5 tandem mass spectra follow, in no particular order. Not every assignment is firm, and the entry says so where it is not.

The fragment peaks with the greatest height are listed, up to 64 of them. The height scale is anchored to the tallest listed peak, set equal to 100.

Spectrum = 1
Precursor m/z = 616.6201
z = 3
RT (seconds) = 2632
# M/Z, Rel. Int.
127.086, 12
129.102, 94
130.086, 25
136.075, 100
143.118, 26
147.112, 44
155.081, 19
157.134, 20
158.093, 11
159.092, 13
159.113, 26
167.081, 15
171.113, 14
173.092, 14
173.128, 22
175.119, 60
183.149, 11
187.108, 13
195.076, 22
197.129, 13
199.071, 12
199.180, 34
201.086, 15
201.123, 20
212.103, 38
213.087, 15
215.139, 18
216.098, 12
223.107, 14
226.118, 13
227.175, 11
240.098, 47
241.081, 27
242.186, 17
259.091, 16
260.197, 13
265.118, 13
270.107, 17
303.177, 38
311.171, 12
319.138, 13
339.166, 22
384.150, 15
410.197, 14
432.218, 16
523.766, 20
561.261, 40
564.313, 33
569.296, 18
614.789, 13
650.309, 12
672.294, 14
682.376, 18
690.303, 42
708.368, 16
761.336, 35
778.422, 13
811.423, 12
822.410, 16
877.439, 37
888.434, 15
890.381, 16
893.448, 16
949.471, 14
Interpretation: ESLKELEEEAEEEQR
Confidence: very high
Alternatives: none close
Chemical formula: C75H122N20O34
Theoretical neutral mass: 1846.8432 Da
Backbone bonds with an ion: 7 of 14
Source protein: Phosducin-like protein 3 (PDCL3, Q9H2J4)
Organism: Homo sapiens
What each peak is:
| m/z | ion |
|---|---|
| 175.119 | y1 |
| 690.303 | y5 |
| 561.261 | y4 |
| 303.177 | y2 |
| 761.336 | y6 |
| 682.376 | b6-H2O |
| 569.296 | b5-H2O |
| 432.218 | y3 |
| 890.381 | y7 |
| 672.294 | y5-H2O |
| 811.423 | b7-H2O |
| 199.071 | b2-H2O |
| 158.093 | y1-NH3 |

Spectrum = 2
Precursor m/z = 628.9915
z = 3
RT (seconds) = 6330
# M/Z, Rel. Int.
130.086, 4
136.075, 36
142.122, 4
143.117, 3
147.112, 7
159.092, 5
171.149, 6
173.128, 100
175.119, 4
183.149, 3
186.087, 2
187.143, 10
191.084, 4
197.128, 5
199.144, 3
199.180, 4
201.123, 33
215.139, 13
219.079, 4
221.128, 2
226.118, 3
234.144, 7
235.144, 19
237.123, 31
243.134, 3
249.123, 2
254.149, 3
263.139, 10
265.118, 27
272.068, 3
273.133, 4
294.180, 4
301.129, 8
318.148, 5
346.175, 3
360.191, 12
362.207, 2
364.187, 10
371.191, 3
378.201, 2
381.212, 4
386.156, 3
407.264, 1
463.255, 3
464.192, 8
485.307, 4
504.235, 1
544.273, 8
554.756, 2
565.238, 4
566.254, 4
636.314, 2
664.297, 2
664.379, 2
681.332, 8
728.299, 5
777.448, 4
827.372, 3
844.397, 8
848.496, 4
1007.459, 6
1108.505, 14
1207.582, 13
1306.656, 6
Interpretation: MSATFIGNNTAIQELFK
Confidence: high
Alternatives: none close
Chemical formula: C84H133N21O26S
Theoretical neutral mass: 1883.9451 Da
Backbone bonds with an ion: 5 of 16
Source protein: Tubulin beta-8 chain (TUBB8, Q3ZCM7)
Organism: Homo sapiens
What each peak is:
| m/z | ion |
|---|---|
| 1108.505 | b11 |
| 147.112 | y1 |
| 219.079 | b2 |
| 777.448 | y6 |
| 191.084 | a2 |
| 130.086 | y1-NH3 |
| 294.180 | y2 |
| 407.264 | y3 |
Looks chimeric with: SIITYVVTYYHYFSK (3+, m/z 628.66): b2 201.123, y2 234.144, y3 381.212, y4 544.273, y5 681.332, y6 844.397, y7 1007.459, y9 1207.582

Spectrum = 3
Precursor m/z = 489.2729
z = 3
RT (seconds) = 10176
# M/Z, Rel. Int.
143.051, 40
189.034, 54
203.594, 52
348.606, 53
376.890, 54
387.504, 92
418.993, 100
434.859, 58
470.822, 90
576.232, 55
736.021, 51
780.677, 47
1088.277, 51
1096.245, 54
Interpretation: NQYTNTKLEVKK
Confidence: low
Alternatives: none close
What each peak is: no assignments

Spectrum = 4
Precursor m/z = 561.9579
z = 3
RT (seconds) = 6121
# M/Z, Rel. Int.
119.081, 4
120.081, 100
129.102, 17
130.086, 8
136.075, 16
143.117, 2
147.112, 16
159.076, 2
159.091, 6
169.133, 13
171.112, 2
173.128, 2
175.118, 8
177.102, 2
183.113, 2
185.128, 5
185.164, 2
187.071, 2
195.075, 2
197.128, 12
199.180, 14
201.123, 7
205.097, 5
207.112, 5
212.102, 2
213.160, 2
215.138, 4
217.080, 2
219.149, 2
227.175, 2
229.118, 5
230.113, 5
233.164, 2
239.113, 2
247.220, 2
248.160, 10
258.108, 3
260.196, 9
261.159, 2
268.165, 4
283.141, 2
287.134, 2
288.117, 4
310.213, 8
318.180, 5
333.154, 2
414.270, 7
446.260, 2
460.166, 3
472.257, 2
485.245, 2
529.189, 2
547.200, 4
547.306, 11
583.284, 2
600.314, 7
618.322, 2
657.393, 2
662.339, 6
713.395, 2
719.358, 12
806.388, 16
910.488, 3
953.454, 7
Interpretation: TQGFLALFSGDTGEIK
Confidence: very high
Alternatives: none close
Chemical formula: C76H118N18O25
Theoretical neutral mass: 1682.8516 Da
Backbone bonds with an ion: 11 of 15
Source protein: RuvB-like 2 (RUVBL2, Q9Y230)
Organism: Homo sapiens
What each peak is:
| m/z | ion |
|---|---|
| 120.081 | immonium F |
| 129.102 | y1-H2O |
| 147.112 | y1 |
| 806.388 | y8 |
| 719.358 | y7 |
| 547.306 | y5 |
| 260.196 | y2 |
| 130.086 | y1-NH3 |
| 600.314 | b6-H2O |
| 953.454 | y9 |
| 662.339 | y6 |
| 205.097 | int(GF) |
| 230.113 | b2 |
| 318.180 | int(GFL) |
| 185.128 | int(LA) |
| 288.117 | int(TGE) |
| 233.164 | int(FL-CO) |
| 333.154 | int(QGF) |
| 287.134 | b3 |
| 618.322 | b6 |
| 159.076 | int(TG) |
| 446.260 | y4 |
| 187.071 | int(GE) |
| 212.102 | b2-H2O |
| 177.102 | int(GF-CO) |
| 217.080 | int(DT) |
| 713.395 | b7-H2O |
| 261.159 | int(FL) |

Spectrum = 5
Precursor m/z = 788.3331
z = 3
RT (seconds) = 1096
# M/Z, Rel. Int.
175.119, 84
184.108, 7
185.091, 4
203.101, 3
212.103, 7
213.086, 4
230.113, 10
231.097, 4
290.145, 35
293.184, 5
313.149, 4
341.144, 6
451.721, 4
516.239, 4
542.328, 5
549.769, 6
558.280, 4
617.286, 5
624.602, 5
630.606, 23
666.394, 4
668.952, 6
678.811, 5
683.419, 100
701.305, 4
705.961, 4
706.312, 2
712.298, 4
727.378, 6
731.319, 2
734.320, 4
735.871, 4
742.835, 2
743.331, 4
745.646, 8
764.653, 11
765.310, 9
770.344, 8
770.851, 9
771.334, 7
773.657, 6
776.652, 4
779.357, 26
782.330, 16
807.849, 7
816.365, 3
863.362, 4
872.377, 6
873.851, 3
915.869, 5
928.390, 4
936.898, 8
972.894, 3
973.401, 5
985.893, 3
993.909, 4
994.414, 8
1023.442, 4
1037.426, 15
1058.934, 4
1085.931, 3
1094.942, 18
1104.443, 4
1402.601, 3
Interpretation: AGTEDEEEEEEGRRETPEDR
Confidence: high
Alternatives: none close
Chemical formula: C91H143N29O45
Theoretical neutral mass: 2361.9793 Da
Backbone bonds with an ion: 11 of 19
Source protein: Proteasome assembly chaperone 1 (PSMG1, O95456)
Organism: Homo sapiens
What each peak is:
| m/z | ion |
|---|---|
| 175.119 | y1 |
| 290.145 | y2 |
| 1094.942 | b19^2 |
| 782.330 | p-H2O^3 |
| 1037.426 | b18^2 |
| 764.653 | y19^3 |
| 230.113 | b3 |
| 745.646 | y18^3 |
| 994.414 | y16-NH3^2 |
| 936.898 | y15-NH3^2 |
| 807.849 | y13-NH3^2 |
| 212.103 | b3-H2O |
| 549.769 | y9-NH3^2 |
| 341.144 | b4-H2O |
| 872.377 | y14-NH3^2 |
| 973.401 | b17^2 iso1 |
| 617.286 | y5 |
| 915.869 | b16-NH3^2 |
| 678.811 | y11-NH3^2 |
| 213.086 | int(TE-H2O) |
| 743.331 | y12-NH3^2 |
| 516.239 | y4 |
| 1058.934 | y17-NH3^2 |
| 558.280 | y9^2 |
| 231.097 | int(TE) |
| 451.721 | y7^2 |
| 993.909 | y16-H2O^2 |
| 873.851 | b15^2 |
| 972.894 | b17^2 |
| 1085.931 | b19-H2O^2 |
| 203.101 | int(TE-CO) |
| 816.365 | y13^2 |
| 742.835 | y12-H2O^2 |

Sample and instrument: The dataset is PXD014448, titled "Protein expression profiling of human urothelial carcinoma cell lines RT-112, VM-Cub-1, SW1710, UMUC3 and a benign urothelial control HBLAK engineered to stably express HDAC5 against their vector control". Organism(s): Homo sapiens. The study examines how stable lentiviral overexpression of HDAC5 changes the proteome of four urothelial carcinoma cell lines (RT112, VM-Cub-1, SW1710, UM-UC-3), each compared with its vector-only control. A benign immortalized urothelial cell line (HBLAK) with vector only was included as a non-cancerous reference. Cells lysed in urea/thiourea/CHAPS buffer, proteins stacked in acrylamide gel, in-gel trypsin digestion; label-free LC-MS on Ultimate 3000 RSLC with 2 h gradient and Q Exactive Plus, data-dependent top10; MaxQuant LFQ. The peptides come from proteins digested with trypsin. Frag. method: HCD.